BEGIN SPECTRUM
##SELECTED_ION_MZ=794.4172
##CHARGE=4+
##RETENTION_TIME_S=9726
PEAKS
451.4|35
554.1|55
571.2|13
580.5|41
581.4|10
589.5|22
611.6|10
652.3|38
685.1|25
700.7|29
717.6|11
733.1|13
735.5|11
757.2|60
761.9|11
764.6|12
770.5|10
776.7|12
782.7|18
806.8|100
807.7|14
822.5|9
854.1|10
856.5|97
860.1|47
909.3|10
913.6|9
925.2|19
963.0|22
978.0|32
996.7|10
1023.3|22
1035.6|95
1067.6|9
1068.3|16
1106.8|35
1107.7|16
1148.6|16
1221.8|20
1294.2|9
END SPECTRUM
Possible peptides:
- (tmtpro)-AVIIHGFVEELVVNEDPEYQWIDR, very likely
Modifications: a TMTpro tag on the N-terminus; Elemental formula: C140[13C]7H221N33[15N]2O43; Precursor error: +1.2 ppm; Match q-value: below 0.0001; Source protein: C2 domain-containing protein 5 (C2CD5, Q86YS7); Position in protein: 158-181; Observed mass: 3173.640 Da; Residues whose order the peaks leave open: A1-E10, N14-E15, P17-E18, W21-R24
Peak identities:
b12²⁺	806.8
b11²⁺	757.2
y8²⁺	554.1
y8	1106.8
b15²⁺	978.0
b10²⁺	700.7
y4	589.5
y9	1221.8
y12²⁺	782.7
y8 isotope	1107.7
b18²⁺	1148.6
y11²⁺	733.1
y5	717.6
y9²⁺	611.6

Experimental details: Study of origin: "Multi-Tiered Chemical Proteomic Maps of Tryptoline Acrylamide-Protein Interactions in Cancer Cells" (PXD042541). Species sampled: Homo sapiens. Sample conditions: strain: Ramos; material: cells. Digestion of the proteins employed trypsin. How were the ions fragmented? By CID. The fragment scans are low resolution (about ±0.5 m/z).